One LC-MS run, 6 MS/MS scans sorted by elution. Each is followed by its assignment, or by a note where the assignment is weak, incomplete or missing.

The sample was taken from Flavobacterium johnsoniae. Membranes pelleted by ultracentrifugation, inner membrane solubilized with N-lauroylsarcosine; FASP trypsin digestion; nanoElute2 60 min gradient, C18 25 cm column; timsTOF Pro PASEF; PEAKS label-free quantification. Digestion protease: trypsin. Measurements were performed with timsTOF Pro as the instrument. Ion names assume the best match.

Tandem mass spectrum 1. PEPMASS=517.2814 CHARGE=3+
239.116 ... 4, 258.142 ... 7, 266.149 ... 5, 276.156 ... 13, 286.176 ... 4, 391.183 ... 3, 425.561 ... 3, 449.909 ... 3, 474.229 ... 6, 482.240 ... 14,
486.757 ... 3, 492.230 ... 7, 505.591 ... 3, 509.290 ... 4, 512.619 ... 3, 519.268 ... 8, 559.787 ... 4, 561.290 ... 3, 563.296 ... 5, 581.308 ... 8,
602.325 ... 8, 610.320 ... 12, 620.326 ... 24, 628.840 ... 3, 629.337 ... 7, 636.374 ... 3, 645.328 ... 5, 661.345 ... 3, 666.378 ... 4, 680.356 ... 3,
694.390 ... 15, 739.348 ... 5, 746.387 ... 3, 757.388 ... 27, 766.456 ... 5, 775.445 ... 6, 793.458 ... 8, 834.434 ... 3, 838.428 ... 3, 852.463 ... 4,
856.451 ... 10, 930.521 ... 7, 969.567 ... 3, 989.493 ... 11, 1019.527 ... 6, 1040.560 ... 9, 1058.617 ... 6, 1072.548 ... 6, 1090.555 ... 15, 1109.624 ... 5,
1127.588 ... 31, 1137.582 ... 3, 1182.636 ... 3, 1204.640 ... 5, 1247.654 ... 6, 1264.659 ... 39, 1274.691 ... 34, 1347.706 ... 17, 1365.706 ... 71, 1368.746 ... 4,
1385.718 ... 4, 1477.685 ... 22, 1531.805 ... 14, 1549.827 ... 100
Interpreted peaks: -
Putative peptide: not identified

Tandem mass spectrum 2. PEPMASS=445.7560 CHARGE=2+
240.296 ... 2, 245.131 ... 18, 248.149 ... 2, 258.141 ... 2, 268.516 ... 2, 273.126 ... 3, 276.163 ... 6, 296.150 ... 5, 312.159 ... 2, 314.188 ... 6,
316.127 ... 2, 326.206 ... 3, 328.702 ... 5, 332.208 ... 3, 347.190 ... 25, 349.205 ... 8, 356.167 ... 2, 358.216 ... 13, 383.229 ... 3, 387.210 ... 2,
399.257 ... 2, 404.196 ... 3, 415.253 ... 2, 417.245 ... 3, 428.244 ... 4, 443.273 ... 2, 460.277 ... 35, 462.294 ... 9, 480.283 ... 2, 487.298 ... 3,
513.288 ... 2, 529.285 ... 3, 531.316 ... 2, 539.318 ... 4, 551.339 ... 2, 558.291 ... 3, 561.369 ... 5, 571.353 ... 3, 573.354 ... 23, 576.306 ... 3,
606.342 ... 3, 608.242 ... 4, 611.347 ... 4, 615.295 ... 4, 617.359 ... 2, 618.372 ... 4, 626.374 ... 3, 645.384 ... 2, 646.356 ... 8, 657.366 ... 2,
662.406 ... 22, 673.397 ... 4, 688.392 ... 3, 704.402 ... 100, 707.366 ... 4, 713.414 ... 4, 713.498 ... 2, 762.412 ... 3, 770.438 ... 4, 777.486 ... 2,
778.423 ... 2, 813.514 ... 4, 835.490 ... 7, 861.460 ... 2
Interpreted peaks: 347.19 (y3 +AEK), 460.28 (y4 +I), 573.35 (y5 +L), 704.40 (y6 +M), 258.14 (y2-H2O), 245.13 (int ML), 358.22 (int MLI)
Putative peptide: SVMLIAEK
Chance of being right: 0.70
Runners-up: something unlisted, probability 0.30

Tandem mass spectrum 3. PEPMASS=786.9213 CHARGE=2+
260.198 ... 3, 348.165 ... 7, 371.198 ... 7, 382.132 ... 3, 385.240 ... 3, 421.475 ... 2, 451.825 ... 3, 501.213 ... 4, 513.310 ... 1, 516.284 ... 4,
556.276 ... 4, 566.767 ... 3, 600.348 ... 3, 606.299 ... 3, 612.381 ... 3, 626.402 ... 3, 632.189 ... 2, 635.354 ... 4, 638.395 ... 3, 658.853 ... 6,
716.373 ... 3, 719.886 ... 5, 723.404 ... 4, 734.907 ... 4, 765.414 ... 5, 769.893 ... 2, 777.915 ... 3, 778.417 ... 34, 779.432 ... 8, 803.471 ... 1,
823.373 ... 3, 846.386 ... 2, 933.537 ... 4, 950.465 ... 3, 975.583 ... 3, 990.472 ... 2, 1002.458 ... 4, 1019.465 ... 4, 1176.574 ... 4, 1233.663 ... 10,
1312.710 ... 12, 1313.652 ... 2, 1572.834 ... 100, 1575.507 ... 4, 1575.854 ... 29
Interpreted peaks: -
Putative peptide: unidentified

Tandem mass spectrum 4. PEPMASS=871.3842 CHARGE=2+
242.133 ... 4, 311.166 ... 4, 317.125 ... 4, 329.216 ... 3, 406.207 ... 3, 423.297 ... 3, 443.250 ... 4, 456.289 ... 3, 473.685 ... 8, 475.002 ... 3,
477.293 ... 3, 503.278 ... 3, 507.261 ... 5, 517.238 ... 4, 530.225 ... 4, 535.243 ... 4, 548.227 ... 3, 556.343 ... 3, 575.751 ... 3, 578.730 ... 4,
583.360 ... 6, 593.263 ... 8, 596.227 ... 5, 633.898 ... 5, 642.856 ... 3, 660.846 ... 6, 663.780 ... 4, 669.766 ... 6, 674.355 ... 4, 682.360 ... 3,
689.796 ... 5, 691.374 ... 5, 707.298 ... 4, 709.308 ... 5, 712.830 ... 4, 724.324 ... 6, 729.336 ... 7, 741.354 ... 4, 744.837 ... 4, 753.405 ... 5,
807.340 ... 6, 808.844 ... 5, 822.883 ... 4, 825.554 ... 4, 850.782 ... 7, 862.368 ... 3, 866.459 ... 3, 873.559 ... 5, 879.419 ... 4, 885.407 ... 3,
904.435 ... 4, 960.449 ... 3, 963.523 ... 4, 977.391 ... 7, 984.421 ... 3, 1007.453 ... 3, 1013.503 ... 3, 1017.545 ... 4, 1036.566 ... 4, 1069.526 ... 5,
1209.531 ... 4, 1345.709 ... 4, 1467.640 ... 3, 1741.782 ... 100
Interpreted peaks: -
Putative peptide: none found

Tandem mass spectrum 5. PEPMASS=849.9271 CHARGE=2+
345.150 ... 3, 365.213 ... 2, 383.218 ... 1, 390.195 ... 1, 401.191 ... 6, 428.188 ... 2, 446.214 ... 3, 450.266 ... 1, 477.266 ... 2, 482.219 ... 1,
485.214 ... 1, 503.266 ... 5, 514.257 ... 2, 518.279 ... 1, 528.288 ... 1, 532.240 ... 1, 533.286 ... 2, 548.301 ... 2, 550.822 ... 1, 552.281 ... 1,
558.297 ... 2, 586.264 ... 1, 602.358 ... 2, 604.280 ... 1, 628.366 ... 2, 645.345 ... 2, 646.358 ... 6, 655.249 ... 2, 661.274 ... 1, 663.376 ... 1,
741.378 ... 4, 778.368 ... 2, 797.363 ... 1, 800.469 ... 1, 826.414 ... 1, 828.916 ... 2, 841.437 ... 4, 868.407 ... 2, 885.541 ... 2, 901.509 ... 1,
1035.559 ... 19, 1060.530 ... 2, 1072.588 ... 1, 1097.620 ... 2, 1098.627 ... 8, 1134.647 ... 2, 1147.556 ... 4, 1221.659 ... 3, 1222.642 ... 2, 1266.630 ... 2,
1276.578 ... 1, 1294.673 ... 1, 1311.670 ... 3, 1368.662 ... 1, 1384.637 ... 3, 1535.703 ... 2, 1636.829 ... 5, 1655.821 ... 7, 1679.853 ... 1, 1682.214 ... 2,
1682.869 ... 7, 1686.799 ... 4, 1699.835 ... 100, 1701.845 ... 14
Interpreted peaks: 1060.53 (y9), 1147.56 (y10 +S), 552.28 (b5)
Putative peptide: FALGYSPETWDALTK
Chance of being right: 0.45
Runners-up: something unlisted, probability 0.55

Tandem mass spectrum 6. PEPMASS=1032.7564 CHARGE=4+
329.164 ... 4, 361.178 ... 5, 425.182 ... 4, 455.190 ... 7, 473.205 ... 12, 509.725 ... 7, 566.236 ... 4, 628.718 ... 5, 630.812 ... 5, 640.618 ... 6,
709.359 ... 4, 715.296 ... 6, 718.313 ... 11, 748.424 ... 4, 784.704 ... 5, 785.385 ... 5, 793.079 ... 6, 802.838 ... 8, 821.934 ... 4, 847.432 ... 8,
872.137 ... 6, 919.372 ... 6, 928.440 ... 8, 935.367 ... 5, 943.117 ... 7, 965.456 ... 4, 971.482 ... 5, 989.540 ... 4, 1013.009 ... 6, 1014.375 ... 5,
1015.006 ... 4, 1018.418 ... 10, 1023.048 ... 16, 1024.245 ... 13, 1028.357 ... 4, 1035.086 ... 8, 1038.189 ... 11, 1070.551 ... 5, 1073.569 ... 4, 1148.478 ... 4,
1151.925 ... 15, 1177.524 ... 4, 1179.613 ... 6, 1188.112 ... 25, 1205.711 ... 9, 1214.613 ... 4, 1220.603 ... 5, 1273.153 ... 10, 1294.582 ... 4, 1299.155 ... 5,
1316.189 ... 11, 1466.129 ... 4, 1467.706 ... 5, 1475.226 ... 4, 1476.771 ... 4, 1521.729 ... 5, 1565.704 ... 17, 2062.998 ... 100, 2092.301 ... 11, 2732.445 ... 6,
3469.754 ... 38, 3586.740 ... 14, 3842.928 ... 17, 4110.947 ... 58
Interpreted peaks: -
Putative peptide: none found